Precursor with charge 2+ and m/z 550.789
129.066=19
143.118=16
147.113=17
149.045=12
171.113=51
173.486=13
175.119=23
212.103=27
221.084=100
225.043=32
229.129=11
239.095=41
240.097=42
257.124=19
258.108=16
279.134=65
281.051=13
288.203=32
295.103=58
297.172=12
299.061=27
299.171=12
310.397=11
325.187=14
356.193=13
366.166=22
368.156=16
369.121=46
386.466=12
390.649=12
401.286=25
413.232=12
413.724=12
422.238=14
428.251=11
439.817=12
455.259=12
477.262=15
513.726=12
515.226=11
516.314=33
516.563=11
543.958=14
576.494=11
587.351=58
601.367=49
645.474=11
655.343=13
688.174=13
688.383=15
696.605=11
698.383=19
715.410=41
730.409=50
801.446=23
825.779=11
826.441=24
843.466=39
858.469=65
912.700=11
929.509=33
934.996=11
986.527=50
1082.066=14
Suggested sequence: EQQQADILR (confidence 0.99)
Modified residues: none
Formula: C45H77N15O17
Monoisotopic mass: 1099.5622 Da
Share of listed intensity explained: 27%
Cleavages seen: 7 of 8
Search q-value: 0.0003
Precursor neutral mass: 1099.563 Da
Order not shown by the fragments: E1-Q2
Peak identities:
129.066=19 (none)
143.118=16 (none)
147.113=17 (none)
149.045=12 (none)
171.113=51 (none)
173.486=13 (none)
175.119=23 (y1)
212.103=27 (none)
221.084=100 (none)
225.043=32 (none)
229.129=11 (none)
239.095=41 (none)
240.097=42 (b2-18)
257.124=19 (none)
258.108=16 (b2)
279.134=65 (none)
281.051=13 (none)
288.203=32 (y2)
295.103=58 (none)
297.172=12 (none)
299.061=27 (none)
299.171=12 (none)
310.397=11 (none)
325.187=14 (none)
356.193=13 (none)
366.166=22 (none)
368.156=16 (b3-18)
369.121=46 (none)
386.466=12 (none)
390.649=12 (none)
401.286=25 (y3)
413.232=12 (y7-18^2+)
413.724=12 (y7-17^2+)
422.238=14 (y7^2+)
428.251=11 (none)
439.817=12 (none)
455.259=12 (none)
477.262=15 (y8-18^2+)
513.726=12 (none)
515.226=11 (none)
516.314=33 (y4)
516.563=11 (none)
543.958=14 (none)
576.494=11 (none)
587.351=58 (y5)
601.367=49 (none)
645.474=11 (none)
655.343=13 (none)
688.174=13 (none)
688.383=15 (none)
696.605=11 (none)
698.383=19 (y6-17)
715.410=41 (y6)
730.409=50 (none)
801.446=23 (none)
825.779=11 (none)
826.441=24 (y7-17)
843.466=39 (y7)
858.469=65 (none)
912.700=11 (none)
929.509=33 (none)
934.996=11 (none)
986.527=50 (none)
1082.066=14 (none)

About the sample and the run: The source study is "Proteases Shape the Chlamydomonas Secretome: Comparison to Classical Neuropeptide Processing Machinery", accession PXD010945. Species: Chlamydomonas reinhardtii. Recorded for this sample: material: soluble secretome of mating gametes; extract: SDS-PAGE gel slice, tryptic digest. Proteins were proteolysed with trypsin. The instrument in this experiment was Orbitrap Fusion.